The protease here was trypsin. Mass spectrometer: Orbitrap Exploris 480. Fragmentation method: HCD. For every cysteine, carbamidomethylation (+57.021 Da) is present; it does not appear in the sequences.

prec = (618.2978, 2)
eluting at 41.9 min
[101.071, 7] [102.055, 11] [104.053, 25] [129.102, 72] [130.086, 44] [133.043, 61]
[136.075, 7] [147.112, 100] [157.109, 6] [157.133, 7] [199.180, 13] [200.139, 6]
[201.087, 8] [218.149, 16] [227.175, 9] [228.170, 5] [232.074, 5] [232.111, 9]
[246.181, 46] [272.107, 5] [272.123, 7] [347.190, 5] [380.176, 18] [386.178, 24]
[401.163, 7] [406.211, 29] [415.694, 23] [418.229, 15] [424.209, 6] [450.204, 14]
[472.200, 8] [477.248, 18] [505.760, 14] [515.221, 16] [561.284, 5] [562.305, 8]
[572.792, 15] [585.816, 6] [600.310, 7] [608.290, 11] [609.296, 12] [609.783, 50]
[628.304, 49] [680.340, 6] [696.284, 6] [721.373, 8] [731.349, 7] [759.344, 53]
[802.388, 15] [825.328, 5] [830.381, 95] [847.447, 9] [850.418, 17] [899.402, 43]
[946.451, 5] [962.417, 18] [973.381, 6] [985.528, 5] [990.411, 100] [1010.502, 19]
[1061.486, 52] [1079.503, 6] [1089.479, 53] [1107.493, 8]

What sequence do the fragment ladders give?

The precursor at m/z 618.2978, charge 2+, has a neutral mass of 1234.581 Da.

y fragments, read from the C-terminus, starting with one water and one proton (19.018):
y1 147.112: +128.094 = K
y2 246.181: +99.069 = V
y3 406.211: +160.030 = C(+57.02)
y4 477.248: +71.037 = A
y5 608.290: +131.042 = M
y6 721.373: +113.083 = L/I
y7 850.418: +129.045 = E
MH+ - last y ion: 385.17 = a gap (residues unknown)

b series | from N-terminus | start H+ (1.007):
b? 386.178: +385.171 = a gap (residues unknown)
b? 515.221: +129.043 = E
b? 628.304: +113.083 = L/I
b? 759.344: +131.040 = M
b? 830.381: +71.037 = A
b? 990.411: +160.030 = C(+57.02)
b? 1089.479: +99.068 = V
Taking water and the last b ion from MH+ leaves 128.10 = K

Sequence with mass gaps: [385.171 Da]ELMACVK. L = Leu or Ile.

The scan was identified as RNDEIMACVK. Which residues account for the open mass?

- RND: calculated 385.171, observed 385.171
The whole peptide comes to 1234.580 Da, against 1234.581 measured.

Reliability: 99%
Assigned peaks: 102.06 immonium E, 104.05 immonium M, 129.10 y1-H2O, 130.09 y1-NH3, 133.04 immonium C(cam), 147.11 y1, 228.17 y2-H2O, 232.07 int. AC, 246.18 y2, 380.18 b6++, 386.18 b3, 406.21 y3, 415.69 b7++, 472.20 int. NDEI, 477.25 y4, 515.22 b4, 600.31 a5, 608.29 y5, 609.30 parent-H2O++, 609.78 parent-NH3++, 628.30 b5, 721.37 y6, 731.35 a6, 759.34 b6, 802.39 a7, 830.38 b7, 850.42 y7, 962.42 a8, 973.38 b8-NH3, 990.41 b8, 1061.49 a9, 1089.48 b9